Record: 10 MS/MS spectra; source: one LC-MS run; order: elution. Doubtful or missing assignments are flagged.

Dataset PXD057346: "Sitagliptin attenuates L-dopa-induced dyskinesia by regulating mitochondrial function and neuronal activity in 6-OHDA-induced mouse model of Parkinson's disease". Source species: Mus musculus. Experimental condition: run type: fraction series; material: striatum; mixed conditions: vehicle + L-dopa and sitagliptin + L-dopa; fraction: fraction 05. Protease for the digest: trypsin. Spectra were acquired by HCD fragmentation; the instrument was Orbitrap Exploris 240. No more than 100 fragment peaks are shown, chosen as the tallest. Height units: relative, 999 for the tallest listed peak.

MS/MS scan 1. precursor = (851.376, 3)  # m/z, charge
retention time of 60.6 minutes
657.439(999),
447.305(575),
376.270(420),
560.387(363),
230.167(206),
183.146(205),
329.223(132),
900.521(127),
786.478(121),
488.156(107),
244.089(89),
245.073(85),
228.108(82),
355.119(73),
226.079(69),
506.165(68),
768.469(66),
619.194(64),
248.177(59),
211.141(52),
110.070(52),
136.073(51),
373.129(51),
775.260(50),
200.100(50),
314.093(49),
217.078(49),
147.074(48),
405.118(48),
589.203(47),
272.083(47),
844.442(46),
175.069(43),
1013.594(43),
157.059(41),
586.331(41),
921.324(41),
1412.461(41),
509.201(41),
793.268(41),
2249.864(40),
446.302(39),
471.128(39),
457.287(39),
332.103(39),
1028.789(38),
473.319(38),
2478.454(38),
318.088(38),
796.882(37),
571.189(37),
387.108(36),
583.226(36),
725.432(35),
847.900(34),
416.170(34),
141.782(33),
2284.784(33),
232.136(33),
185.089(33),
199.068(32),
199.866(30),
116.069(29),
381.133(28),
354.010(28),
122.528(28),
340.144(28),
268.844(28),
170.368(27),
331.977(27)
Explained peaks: 376.270 [y1 +K(tmt)]; 447.305 [y2 +A]; 560.387 [y3 +L]; 657.439 [y4 +P]; 329.223 [y4(2+)]; 786.478 [y5 +E]; 900.521 [y6 +N]; 1013.594 [y7 +L]; 175.069 [b2 +SS]; 405.118 [b4 +DD]; 506.165 [b5 +T]; 793.268 [b8 +TDA]; 921.324 [b9 +Q]; 768.469 [y5-18]; 157.059 [b2-18]; 272.083 [b3-18]; 387.108 [b4-18]; 488.156 [b5-18]; 589.203 [b6-18]; 775.260 [b8-18]; 147.074 [a2]; 183.146 [int PL-28]; 199.068 [int DT-18]; 200.100 [int AQ]; 211.141 [int PL]; 217.078 [int DT]; 244.089 [int QD]; 245.073 [int DE]; 314.093 [int DDT-18]; 318.088 [int SDD]; 332.103 [int DDT]; 355.119 [int DEQ-18]; 373.129 [int DEQ]; 416.170 [int TDAQ]; 230.167 [whole tag]
Candidate: SSDDTTDAQMDEQDLNEPLAK(tmt) (0.90)
Intensity explained: 77%; Protein's organism: Mus musculus

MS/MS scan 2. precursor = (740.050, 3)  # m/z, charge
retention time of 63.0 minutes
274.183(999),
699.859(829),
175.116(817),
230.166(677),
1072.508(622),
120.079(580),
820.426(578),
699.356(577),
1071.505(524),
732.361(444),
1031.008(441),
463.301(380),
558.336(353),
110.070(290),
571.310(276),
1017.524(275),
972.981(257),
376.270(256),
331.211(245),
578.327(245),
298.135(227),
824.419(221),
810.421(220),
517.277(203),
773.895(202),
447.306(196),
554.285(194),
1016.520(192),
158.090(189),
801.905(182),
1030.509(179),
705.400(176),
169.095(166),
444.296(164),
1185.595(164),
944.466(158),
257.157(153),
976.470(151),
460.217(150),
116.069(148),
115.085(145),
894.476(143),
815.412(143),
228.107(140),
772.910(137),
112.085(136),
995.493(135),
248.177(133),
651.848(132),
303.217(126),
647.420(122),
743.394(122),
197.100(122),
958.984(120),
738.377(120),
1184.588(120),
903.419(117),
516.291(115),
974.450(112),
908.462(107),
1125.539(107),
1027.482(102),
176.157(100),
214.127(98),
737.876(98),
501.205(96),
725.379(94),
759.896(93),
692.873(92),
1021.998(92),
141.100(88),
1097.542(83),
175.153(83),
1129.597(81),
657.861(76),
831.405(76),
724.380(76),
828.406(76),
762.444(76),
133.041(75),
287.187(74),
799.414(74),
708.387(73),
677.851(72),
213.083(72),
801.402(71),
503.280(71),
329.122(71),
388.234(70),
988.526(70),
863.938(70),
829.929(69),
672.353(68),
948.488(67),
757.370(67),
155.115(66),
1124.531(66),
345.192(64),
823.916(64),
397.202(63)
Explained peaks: 175.116 [y1 +R]; 274.183 [y2 +V]; 571.310 [y5 +PAE]; 672.353 [y6 +T]; 743.394 [y7 +A]; 903.419 [y8 +C(cam)]; 974.450 [y9 +A]; 1071.505 [y10 +P]; 1184.588 [y11 +L]; 699.356 [y13(2+) +GR]; 331.211 [b1 +(tmt)-T]; 444.296 [b2 +L]; 558.336 [b3 +N]; 705.400 [b4 +F]; 820.426 [b5 +D]; 517.277 [b7(2+) +GR]; 657.861 [b10(2+) +LPA]; 737.876 [b11(2+) +C(cam)]; 823.916 [b13(2+) +AT]; 158.090 [y1-17]; 257.157 [y2-17]; 554.285 [y5-17]; 725.379 [y7-18]; 1016.520 [b7-17]; 1129.597 [b8-17]; 303.217 [a1]; 298.135 [int PAE]; 329.122 [int PAC(cam)]; 397.202 [int PAEV]; 501.205 [int PAC(cam)AT]; 112.085 [R-17 immonium]; 120.079 [F immonium]; 133.041 [C(cam) immonium]; 230.166 [whole tag]; 699.859 [y13(2+)+i]; 738.377 [b11(2+)+i]; 824.419 [b13(2+)+i]; 1017.524 [b7-17+i]; 1072.508 [y10+i]; 1185.595 [y11+i]
Candidate: (tmt)-TLNFDGRLPAC(cam)ATPAEVR at M+1 (0.99)
Intensity explained: 57%; Protein's organism: Mus musculus

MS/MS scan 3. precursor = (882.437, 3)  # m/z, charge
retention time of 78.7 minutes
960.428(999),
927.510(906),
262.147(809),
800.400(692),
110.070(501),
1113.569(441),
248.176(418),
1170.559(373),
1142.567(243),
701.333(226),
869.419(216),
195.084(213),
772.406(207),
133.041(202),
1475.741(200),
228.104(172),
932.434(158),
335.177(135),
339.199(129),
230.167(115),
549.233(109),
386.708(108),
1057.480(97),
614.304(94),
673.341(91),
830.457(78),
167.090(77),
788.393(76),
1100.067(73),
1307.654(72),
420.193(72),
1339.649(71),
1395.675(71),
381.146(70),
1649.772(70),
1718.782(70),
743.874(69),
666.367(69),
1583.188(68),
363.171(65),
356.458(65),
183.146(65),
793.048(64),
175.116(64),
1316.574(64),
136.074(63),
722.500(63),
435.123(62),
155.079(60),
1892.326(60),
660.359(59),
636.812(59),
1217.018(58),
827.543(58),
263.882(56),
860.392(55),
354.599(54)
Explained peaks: 175.116 [y1 +R]; 262.147 [y2 +S]; 660.359 [y6]; 830.457 [y8 +GI]; 927.510 [y9 +P]; 1113.569 [y11 +GE]; 1307.654 [y13 +GH]; 1475.741 [y15 +PA]; 614.304 [b3 +(tmt)-Q(-nh3)WS]; 701.333 [b4 +S]; 800.400 [b5 +V]; 960.428 [b6 +C(cam)]; 1057.480 [b7 +P]; 1170.559 [b8 +L]; 1395.675 [b11 +PAG]; 1718.782 [b14 +HGE]; 673.341 [a4]; 772.406 [a5]; 932.434 [a6]; 1142.567 [a8]; 155.079 [int PG]; 167.090 [int GH-28]; 195.084 [int GH]; 339.199 [int LPAG]; 363.171 [int PAGH]; 381.146 [int GHGE]; 420.193 [int PAGHG]; 549.233 [int PAGHGE]; 110.070 [H immonium]; 133.041 [C(cam) immonium]; 230.167 [whole tag]
Candidate: (tmt)-Q(-nh3)WSSVC(cam)PLPAGHGEPGIAVLDSR (0.70)

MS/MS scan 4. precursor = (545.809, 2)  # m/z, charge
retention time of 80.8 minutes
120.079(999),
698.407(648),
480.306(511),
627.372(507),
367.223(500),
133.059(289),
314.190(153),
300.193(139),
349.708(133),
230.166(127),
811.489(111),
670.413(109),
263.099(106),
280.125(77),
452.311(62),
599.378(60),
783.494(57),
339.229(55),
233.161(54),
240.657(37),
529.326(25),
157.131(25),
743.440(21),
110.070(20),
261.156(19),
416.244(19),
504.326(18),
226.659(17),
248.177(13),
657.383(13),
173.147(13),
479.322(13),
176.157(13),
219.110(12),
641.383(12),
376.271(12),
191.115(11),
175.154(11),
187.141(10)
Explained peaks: 133.059 [y1 +N]; 280.125 [y2 +F]; 367.223 [b1 +(tmt)-H]; 480.306 [b2 +I]; 627.372 [b3 +F]; 698.407 [b4 +A]; 349.708 [b4(2+)]; 811.489 [b5 +L]; 263.099 [y2-17]; 339.229 [a1]; 452.311 [a2]; 599.378 [a3]; 670.413 [a4]; 783.494 [a5]; 191.115 [int FA-28]; 219.110 [int FA]; 233.161 [int IF-28]; 261.156 [int IF]; 110.070 [H immonium]; 120.079 [F immonium]; 230.166 [whole tag]
Candidate: (tmt)-HIFALFN (0.98)
Intensity explained: 89%; Protein's organism: Mus musculus

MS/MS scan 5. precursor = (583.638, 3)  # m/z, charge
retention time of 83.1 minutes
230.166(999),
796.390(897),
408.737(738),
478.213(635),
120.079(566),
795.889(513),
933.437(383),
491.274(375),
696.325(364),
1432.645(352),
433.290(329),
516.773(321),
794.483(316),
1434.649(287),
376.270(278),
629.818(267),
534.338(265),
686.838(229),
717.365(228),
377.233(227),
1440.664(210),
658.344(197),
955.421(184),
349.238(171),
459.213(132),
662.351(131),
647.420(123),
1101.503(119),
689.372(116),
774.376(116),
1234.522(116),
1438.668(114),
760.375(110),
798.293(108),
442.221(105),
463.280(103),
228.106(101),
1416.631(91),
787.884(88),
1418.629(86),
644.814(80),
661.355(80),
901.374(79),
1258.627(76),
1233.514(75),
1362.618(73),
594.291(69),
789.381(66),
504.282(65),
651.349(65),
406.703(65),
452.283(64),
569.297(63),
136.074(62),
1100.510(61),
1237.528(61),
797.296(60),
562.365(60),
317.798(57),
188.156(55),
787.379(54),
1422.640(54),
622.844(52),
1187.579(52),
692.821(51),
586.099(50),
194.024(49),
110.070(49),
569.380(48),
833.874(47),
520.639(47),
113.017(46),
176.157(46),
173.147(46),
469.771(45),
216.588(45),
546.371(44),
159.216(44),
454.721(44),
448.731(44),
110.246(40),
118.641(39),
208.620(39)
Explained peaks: 376.270 [y1 +K(tmt)]; 433.290 [y2 +G]; 534.338 [y3 +T]; 647.420 [y4 +L]; 794.483 [y5 +F]; 516.773 [y7(2+) +TD(na)]; 1258.627 [y9 +PE]; 629.818 [y9(2+)]; 686.838 [y10(2+) +N]; 377.233 [b1 +(tmt)-F]; 491.274 [b2 +N]; 717.365 [b4 +PE]; 955.421 [b6 +TD(na)]; 349.238 [a1]; 463.280 [a2]; 689.372 [a4]; 120.079 [F immonium]; 230.166 [whole tag]
Candidate: (tmt)-FNPETDFLTGK(tmt), carrying a sodium ion in place of a proton (+21.982 Da) at an undetermined site (0.90)
Protein's organism: Mus musculus

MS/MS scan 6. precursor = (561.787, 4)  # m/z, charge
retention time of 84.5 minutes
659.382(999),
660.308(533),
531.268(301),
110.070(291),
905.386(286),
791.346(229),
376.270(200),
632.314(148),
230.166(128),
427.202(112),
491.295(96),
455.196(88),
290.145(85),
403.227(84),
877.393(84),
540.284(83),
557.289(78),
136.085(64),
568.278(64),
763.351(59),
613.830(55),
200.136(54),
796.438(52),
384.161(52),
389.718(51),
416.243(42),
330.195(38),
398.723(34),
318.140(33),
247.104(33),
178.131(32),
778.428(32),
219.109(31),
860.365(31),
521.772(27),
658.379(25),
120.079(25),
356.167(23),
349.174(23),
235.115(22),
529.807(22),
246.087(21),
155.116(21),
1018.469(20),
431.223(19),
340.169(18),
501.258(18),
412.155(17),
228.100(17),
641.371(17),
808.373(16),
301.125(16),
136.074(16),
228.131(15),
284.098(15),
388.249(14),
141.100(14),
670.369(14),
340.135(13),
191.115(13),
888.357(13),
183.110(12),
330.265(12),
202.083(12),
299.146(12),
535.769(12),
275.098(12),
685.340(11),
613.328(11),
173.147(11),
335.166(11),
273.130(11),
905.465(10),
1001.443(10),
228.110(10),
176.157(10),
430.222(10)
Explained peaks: 376.270 [y1 +K(tmt)]; 491.295 [y2 +D]; 659.382 [y4 +PA]; 330.195 [y4(2+)]; 796.438 [y5 +H]; 398.723 [y5(2+)]; 521.772 [y7(2+) +T(-h2o)Y]; 557.289 [y8(2+) +A]; 613.830 [y9(2+) +L]; 670.369 [y10(2+) +I]; 416.243 [b1 +(tmt)-W]; 531.268 [b2 +D]; 660.308 [b3 +E]; 791.346 [b4 +M]; 905.386 [b5 +N]; 1018.469 [b6 +I]; 641.371 [y4-18]; 778.428 [y5-18]; 389.718 [y5-18(2+)]; 888.357 [b5-17]; 1001.443 [b6-17]; 388.249 [a1]; 632.314 [a3]; 763.351 [a4]; 877.393 [a5]; 200.136 [int NI-28]; 219.109 [int T(-h2o)Y-28]; 228.131 [int NI]; 235.115 [int HP]; 246.087 [int MN]; 247.104 [int T(-h2o)Y]; 273.130 [int YH-28]; 301.125 [int YH]; 318.140 [int AT(-h2o)Y]; 384.161 [int T(-h2o)YH]; 431.223 [int LAT(-h2o)Y]; 455.196 [int AT(-h2o)YH]; 110.070 [H immonium]; 136.074 [Y immonium]; 230.166 [whole tag]
Candidate: (tmt)-WDEMNILAT(-h2o)YHPADK(tmt) (0.85)
Intensity explained: 81%

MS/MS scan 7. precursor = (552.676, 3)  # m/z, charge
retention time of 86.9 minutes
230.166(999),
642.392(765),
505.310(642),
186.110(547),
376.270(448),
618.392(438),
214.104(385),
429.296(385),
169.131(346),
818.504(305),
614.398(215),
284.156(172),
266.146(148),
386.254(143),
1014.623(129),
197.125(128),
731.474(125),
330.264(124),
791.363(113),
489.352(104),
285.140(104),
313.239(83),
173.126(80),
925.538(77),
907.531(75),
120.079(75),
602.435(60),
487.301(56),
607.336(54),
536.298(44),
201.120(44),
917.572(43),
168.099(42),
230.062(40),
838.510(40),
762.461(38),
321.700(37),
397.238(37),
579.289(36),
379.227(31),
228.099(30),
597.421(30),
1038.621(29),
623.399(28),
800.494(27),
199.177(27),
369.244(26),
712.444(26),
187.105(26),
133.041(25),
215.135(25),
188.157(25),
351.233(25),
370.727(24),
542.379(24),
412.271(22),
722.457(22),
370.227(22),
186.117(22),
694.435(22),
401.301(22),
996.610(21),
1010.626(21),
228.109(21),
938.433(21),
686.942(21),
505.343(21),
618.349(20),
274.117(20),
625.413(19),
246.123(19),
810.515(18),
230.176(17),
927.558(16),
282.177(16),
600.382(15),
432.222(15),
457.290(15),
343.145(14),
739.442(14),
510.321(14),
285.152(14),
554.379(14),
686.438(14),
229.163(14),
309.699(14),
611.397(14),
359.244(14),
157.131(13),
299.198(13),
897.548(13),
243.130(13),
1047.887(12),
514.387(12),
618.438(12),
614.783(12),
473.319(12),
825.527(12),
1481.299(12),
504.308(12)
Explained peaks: 376.270 [y1 +K(tmt)]; 505.310 [y2 +E]; 618.392 [y3 +L]; 309.699 [y3(2+)]; 731.474 [y4 +L]; 818.504 [y5 +S]; 917.572 [y6 +V]; 1014.623 [y7 +P]; 642.392 [b3 +(tmt)-IAK(succ)]; 321.700 [b3(2+)]; 739.442 [b4 +P]; 370.227 [b4(2+)]; 838.510 [b5 +V]; 925.538 [b6 +S]; 1038.621 [b7 +L]; 359.244 [y1-17]; 487.301 [y2-18]; 600.382 [y3-18]; 800.494 [y5-18]; 996.610 [y7-18]; 907.531 [b6-18]; 614.398 [a3]; 810.515 [a5]; 897.548 [a6]; 1010.626 [a7]; 266.146 [int PVS-18]; 284.156 [int PVS]; 397.238 [int PVSL]; 510.321 [int PVSLL]; 230.166 [whole tag]
Candidate: (tmt)-IAK(succ)PVSLLEK(tmt) (0.90)
Intensity explained: 56%; Protein's organism: Mus musculus

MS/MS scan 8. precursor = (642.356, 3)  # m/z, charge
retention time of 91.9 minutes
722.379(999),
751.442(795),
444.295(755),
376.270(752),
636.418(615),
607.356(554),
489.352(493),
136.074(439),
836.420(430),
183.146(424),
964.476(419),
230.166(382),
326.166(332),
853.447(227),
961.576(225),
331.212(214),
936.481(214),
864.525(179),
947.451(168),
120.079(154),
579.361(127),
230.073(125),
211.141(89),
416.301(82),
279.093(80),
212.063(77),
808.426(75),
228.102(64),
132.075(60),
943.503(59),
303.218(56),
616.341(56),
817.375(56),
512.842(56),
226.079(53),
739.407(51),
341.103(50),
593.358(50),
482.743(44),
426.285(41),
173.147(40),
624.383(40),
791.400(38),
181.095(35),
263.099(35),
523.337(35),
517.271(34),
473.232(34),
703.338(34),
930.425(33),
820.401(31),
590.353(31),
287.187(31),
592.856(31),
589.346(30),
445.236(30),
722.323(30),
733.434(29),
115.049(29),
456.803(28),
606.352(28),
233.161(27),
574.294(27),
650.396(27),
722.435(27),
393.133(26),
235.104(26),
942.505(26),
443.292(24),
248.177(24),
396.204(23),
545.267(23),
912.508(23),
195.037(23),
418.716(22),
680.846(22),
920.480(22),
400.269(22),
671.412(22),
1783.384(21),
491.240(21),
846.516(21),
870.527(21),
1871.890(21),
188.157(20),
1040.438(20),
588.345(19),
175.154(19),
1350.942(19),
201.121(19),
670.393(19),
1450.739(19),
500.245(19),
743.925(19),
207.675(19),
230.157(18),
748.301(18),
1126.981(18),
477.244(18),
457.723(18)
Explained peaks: 376.270 [y1 +K(tmt)]; 489.352 [y2 +L]; 636.418 [y3 +F]; 751.442 [y4 +D]; 864.525 [y5 +I]; 961.576 [y6 +P]; 331.212 [b1 +(tmt)-T]; 444.295 [b2 +L]; 607.356 [b3 +Y]; 722.379 [b4 +N(deam)]; 836.420 [b5 +N]; 964.476 [b6 +Q]; 733.434 [y4-18]; 846.516 [y5-18]; 426.285 [b2-18]; 589.346 [b3-18]; 947.451 [b6-17]; 303.218 [a1]; 416.301 [a2]; 579.361 [a3]; 808.426 [a5]; 936.481 [a6]; 183.146 [int PI-28]; 211.141 [int PI]; 230.073 [int N(deam)N]; 235.104 [int DF-28]; 263.099 [int DF]; 279.093 [int YN(deam)]; 326.166 [int PID]; 393.133 [int YN(deam)N]; 473.232 [int PIDF]; 120.079 [F immonium]; 136.074 [Y immonium]; 230.166 [whole tag]
Candidate: (tmt)-TLYN(deam)NQPIDFLK(tmt) (0.99)
Intensity explained: 81%; Protein's organism: Mus musculus

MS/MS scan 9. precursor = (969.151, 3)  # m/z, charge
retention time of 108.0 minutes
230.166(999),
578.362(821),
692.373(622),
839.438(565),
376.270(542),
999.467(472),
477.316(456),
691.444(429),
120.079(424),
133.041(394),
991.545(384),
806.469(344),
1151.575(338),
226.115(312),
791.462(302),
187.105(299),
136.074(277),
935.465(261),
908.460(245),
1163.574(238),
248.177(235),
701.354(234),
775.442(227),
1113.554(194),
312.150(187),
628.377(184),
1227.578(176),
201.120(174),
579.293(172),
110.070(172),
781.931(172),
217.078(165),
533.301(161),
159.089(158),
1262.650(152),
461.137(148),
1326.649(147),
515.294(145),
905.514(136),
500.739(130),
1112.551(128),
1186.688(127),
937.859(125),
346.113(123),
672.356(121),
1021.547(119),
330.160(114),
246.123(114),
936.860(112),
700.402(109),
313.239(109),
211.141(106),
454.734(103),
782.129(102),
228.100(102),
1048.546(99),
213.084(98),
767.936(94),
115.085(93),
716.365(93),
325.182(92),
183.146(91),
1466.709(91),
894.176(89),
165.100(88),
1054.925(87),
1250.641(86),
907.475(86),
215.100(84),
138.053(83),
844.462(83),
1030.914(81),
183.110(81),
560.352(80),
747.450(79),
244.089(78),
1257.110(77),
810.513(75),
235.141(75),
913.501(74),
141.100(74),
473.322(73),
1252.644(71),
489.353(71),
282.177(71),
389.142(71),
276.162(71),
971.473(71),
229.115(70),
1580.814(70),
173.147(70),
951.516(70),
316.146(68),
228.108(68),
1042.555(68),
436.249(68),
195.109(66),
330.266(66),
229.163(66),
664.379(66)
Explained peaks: 376.270 [y1 +K(tmt)]; 477.316 [y2 +T]; 578.362 [y3 +T]; 691.444 [y4 +I]; 806.469 [y5 +D]; 991.545 [y7 +GQ]; 1151.575 [y8 +C(cam)]; 1250.641 [y9 +V]; 1466.709 [y11 +SE]; 579.293 [b3 +(tmt)-M(ox)TT]; 692.373 [b4 +L]; 839.438 [b5 +F]; 999.467 [b6 +C(cam)]; 1112.551 [b7 +I]; 1227.578 [b8 +N(deam)]; 1326.649 [b9 +V]; 560.352 [y3-18]; 515.294 [b3-64]; 628.377 [b4-64]; 775.442 [b5-64]; 935.465 [b6-64]; 1048.546 [b7-64]; 1163.574 [b8-64]; 1262.650 [b9-64]; 664.379 [a4]; 971.473 [a6]; 312.150 [int LSE-18]; 316.146 [int SEV]; 330.160 [int LSE]; 346.113 [int C(cam)GQ]; 389.142 [int C(cam)IN(deam)]; 461.137 [int C(cam)GQD]; 120.079 [F immonium]; 133.041 [C(cam) immonium]; 230.166 [whole tag]
Candidate: (tmt)-M(ox)TTLFC(cam)IN(deam)VLSEVC(cam)GQDITTK(tmt) (0.90)
Intensity explained: 56%; Protein's organism: Mus musculus

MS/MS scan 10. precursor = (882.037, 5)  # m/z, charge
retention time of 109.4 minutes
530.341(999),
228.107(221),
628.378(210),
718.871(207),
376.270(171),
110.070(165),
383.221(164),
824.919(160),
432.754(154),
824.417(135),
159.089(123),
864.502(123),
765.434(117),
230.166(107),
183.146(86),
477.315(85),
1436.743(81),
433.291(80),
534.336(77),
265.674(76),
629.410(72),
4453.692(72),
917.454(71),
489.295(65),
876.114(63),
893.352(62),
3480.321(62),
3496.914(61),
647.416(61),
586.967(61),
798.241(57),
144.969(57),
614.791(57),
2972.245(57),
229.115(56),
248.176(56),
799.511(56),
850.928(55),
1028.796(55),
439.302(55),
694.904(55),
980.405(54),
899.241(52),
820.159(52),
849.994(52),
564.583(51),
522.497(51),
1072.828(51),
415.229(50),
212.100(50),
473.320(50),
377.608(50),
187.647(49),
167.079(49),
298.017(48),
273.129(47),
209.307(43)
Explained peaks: 376.270 [y1 +K(tmt)]; 433.291 [y2 +G]; 530.341 [y3 +P]; 265.674 [y3(2+)]; 629.410 [y4 +V]; 799.511 [y6 +GL]; 628.378 [b4]; 765.434 [b5 +H]; 383.221 [b5(2+)]; 864.502 [b6 +V]; 432.754 [b6(2+)]; 489.295 [b7(2+) +I]; 1436.743 [b11]; 718.871 [b11(2+)]; 824.417 [b13(2+) +PN]; 917.454 [b14(2+) +W]; 212.100 [int PN]; 229.115 [int DI]; 110.070 [H immonium]; 159.089 [W immonium]; 230.166 [whole tag]; 824.919 [b13(2+)+i]
Candidate: (tmt)-GDILHVISQEDPNWWQAYREGDEDNQPLAGLVPGK(tmt) at M+1 (0.45); (tmt)-GDILHVISQEDPNWWQAYREGDEDN(deam)QPLAGLVPGK(tmt) (0.30); (tmt)-GDILHVISQEDPNWWQ(deam)AYREGDEDNQPLAGLVPGK(tmt) (0.05); (tmt)-GDILHVISQEDPNWWQAYREGDEDNQ(deam)PLAGLVPGK(tmt) (0.05)
Either deamidation, or the instrument picked a heavier isotope.
Protein's organism: Mus musculus